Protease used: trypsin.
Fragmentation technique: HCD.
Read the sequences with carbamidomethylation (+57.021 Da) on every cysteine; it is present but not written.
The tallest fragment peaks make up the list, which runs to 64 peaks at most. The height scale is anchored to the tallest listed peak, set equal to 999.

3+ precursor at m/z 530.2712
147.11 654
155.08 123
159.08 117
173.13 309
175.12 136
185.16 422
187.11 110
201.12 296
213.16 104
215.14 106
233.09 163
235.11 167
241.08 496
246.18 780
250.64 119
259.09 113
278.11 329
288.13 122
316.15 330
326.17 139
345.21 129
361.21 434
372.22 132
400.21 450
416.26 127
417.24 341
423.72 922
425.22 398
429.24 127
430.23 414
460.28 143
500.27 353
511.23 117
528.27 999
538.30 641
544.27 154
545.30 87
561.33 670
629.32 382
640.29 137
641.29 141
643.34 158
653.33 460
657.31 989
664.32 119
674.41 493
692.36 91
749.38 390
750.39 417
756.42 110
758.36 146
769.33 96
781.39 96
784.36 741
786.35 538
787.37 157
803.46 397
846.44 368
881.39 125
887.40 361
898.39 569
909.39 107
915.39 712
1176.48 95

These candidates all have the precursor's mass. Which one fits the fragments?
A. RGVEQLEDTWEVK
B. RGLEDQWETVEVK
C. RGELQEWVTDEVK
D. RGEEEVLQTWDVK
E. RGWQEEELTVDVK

RGWQEEELTVDVK, choice E.

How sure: 99%
Annotated peaks:
528.27	b4
657.31	b5
246.18	y2
915.39	b7
561.33	y5
147.11	y1
786.35	b6
674.41	y6
400.21	b3
361.21	y3
803.46	y7
629.32	a5
887.40	a7
500.27	a4
316.15	int TVD
758.36	a6
460.28	y4
640.29	b5-NH3
372.22	a3
429.24	int LTVD
769.33	b6-NH3
Looks chimeric with: YNMDLSYR (2+), giving y1 175.12, b2 278.11, y3 425.22, y4 538.30, y5 653.33, y6 784.36